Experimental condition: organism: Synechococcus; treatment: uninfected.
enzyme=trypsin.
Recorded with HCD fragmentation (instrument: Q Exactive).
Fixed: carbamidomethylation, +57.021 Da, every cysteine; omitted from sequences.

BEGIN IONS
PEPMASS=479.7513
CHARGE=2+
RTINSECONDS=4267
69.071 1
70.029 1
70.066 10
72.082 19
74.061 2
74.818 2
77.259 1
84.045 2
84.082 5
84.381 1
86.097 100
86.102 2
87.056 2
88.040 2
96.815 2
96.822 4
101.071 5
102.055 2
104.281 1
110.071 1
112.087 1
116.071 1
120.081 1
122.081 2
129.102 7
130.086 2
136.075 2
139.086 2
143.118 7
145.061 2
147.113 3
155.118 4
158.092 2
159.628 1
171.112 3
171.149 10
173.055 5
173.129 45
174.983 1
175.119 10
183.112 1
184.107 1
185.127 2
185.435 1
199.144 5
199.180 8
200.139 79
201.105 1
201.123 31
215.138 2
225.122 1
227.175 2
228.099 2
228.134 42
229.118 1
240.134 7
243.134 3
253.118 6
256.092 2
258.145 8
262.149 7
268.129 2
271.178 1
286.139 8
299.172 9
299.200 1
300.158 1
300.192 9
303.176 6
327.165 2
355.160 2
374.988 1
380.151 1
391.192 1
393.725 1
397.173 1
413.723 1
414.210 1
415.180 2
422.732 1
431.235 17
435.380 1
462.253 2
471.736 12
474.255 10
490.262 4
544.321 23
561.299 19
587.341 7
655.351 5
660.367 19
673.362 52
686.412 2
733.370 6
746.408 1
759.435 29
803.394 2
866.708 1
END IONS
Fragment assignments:
- y1, 175.119
- y2, 303.176
- y3, 431.235
- y4, 544.321
- y5, 673.362
- y6++, 393.725
- b2, 173.055
- b3, 286.139
- b4, 415.180
- y1-NH3, 158.092
- y3-NH3, 414.210
- y5-H2O, 655.351
- y7-NH3++, 413.723
- b3-H2O, 268.129
- b4-H2O, 397.173
- a1, 88.040
- a2, 145.061
- a3, 258.145
- immonium E-H2O, 84.045
- immonium L/I, 86.097
- immonium Q, 101.071
- immonium E, 102.055
- immonium R-NH3, 112.087
Candidate sequences:
* DGIELQQR | high, 99%
Calculated mass: 957.4880 Da
Precursor error: +0.1 ppm
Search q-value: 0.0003
Likely also present: TVVVAVESR (2+, m/z 480.28): b2 201.123, y2 262.149, b3 300.192, y3 391.192, y4 490.262, y5 561.299, y6 660.367, y7 759.435